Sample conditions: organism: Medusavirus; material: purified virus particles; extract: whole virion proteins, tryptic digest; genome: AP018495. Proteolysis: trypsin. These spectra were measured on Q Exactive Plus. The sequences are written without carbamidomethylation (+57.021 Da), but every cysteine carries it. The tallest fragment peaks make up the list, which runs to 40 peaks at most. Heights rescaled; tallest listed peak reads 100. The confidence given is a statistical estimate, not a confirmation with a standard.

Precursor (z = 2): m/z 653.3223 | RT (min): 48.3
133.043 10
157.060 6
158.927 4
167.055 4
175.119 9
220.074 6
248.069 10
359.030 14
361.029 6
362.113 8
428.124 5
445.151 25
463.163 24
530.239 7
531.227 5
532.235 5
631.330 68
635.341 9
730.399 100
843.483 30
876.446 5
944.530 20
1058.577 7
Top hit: CSNTIVGGGWVR [secure, 99%]
Chemical formula: C55H88N18O17S
Mass error: +0.4 ppm
Explained intensity: 82%
Bonds covered: 6 of 11
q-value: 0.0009
Measured neutral mass: 1304.630 Da
Peaks accounted for:
133.043	a1
175.119	y1
220.074	a2
248.069	b2
362.113	b3
445.151	b4-H2O
463.163	b4
631.330	y6
730.399	y7
843.483	y8
944.530	y9
1058.577	y10